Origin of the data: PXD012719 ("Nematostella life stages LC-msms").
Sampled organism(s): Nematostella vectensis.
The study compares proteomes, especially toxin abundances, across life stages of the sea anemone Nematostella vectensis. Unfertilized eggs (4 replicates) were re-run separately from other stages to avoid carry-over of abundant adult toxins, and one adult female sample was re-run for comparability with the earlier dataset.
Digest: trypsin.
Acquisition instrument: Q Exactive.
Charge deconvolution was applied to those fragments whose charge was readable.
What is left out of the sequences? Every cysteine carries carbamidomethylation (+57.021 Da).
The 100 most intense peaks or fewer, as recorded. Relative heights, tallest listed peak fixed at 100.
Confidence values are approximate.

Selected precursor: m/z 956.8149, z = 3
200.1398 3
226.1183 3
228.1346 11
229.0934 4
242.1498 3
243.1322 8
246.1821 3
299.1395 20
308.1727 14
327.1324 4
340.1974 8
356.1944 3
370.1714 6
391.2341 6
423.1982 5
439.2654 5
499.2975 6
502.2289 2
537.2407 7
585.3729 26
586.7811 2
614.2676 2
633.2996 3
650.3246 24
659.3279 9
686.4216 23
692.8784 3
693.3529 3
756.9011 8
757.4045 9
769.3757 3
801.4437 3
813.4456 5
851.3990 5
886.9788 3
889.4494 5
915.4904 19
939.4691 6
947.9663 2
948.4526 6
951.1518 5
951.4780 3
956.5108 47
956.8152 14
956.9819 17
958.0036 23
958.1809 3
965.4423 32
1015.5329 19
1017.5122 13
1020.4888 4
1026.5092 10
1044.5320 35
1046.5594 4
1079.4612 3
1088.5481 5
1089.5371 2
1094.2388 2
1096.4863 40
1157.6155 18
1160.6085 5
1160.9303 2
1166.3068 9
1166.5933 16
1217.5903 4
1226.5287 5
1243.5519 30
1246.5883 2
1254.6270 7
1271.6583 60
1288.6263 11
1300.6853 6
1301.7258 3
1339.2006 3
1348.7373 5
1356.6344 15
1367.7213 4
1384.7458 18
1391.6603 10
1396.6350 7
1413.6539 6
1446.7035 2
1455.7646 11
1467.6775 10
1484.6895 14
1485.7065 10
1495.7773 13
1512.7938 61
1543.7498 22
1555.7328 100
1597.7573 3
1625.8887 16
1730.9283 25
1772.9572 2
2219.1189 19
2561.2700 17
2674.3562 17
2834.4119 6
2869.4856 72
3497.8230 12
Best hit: GHLDNISNNMFIGAINIENDTPNKVK (0.99)
Mods: none
Chemical formula: C123H198N36O41S
Calculated monoisotopic mass: 2867.4236 Da
Cleavages seen: 20 of 25
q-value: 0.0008
Observed mass: 2867.423 Da
Peak identities: 246.1821 -> y(2), 585.3729 -> y(5), 686.4216 -> y(6), 801.4437 -> y(7), 915.4904 -> y(8), 1044.5320 -> y(9), 1157.6155 -> y(10), 1271.6583 -> y(11), 1384.7458 -> y(12), 692.8784 -> y(12)++, 1455.7646 -> y(13), 1512.7938 -> y(14), 756.9011 -> y(14)++, 1625.8887 -> y(15), 813.4456 -> y(15)++, 1772.9572 -> y(16), 886.9788 -> y(16)++, 2219.1189 -> y(20), 1166.5933 -> y(21)++, 2561.2700 -> y(23), 2674.3562 -> y(24), 308.1727 -> b(3), 423.1982 -> b(4), 537.2407 -> b(5), 650.3246 -> b(6), 851.3990 -> b(8), 965.4423 -> b(9), 1096.4863 -> b(10), 1243.5519 -> b(11), 1356.6344 -> b(12), 1413.6539 -> b(13), 1484.6895 -> b(14), 1597.7573 -> b(15), 1026.5092 -> y(9)-H2O, 1254.6270 -> y(11)-NH3, 1367.7213 -> y(12)-NH3, 1495.7773 -> y(14)-NH3, 633.2996 -> b(6)-NH3, 1079.4612 -> b(10)-NH3, 1226.5287 -> b(11)-NH3, 1396.6350 -> b(13)-NH3, 1467.6775 -> b(14)-NH3, 951.1518 -> parent-NH3+++, 956.8152 -> parent+++, 200.1398 -> NI-CO internal, 228.1346 -> NI internal, 229.0934 -> NN internal, 242.1498 -> IGA internal, 243.1322 -> IE internal, 340.1974 -> PNK internal, 356.1944 -> GAIN internal, 439.2654 -> PNKV internal, 757.4045 -> y(14)++ isotope, 951.4780 -> parent-NH3+++ isotope